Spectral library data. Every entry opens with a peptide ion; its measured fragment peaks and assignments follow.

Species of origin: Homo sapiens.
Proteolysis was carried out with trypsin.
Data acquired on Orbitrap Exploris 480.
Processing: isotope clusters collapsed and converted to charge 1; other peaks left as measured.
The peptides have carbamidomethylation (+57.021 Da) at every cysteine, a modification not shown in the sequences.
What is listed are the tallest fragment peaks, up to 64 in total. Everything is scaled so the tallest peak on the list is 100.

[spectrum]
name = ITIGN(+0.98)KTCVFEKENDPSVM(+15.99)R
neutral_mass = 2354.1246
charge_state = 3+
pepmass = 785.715
#Peak m/z	Abund (%)	assignment
120.081	9	imm. F
129.102	28
142.123	12
152.107	4
175.119	9	y(1)
187.144	62	a(2)
197.128	20	b(2)-H2O
215.139	50	b(2)
215.151	5
240.134	6
301.151	7	int GN(+0.98)K
310.212	7	b(3)-H2O
541.308	77	y(5)-CH4SO
541.358	4
605.307	100	y(5)
631.818	5
655.644	5
657.975	4
661.300	5
664.186	8
693.006	7
717.796	7
721.657	10
750.414	4
763.328	5
768.422	18
768.854	6
770.378	9	y(7)-CH4SO
808.368	5
819.880	4
832.393	5
832.900	6
834.377	16	y(7)
876.422	6
899.420	11	y(8)-CH4SO
919.419	4
963.419	21	y(8)
988.510	4	b(9)
1005.462	5	y(17)-H2O++
1006.451	6
1027.515	6	y(9)-CH4SO
1039.005	19
1050.501	7
1065.509	4
1091.513	19	y(9)
1123.474	4
1156.552	5	y(10)-CH4SO
1220.555	7	y(10)
1303.625	7	y(11)-CH4SO
1366.590	4
1368.634	6
1423.617	22
1536.705	12
1727.768	20	y(14)
1791.866	23	y(15)-CH4SO
1855.867	17	y(15)
1906.894	11	y(16)-CH4SO
1963.916	59	y(17)-CH4SO
1970.894	16	y(16)
2027.913	93	y(17)
2141.002	52	y(18)
2178.055	14	y(19)-CH4SO
2242.049	22	y(19)
2292.125	10
How sure: 90%
Other candidates: ITIGN(+0.98)KTCVFEKENDP(+15.99)SVMR (confidence 5%)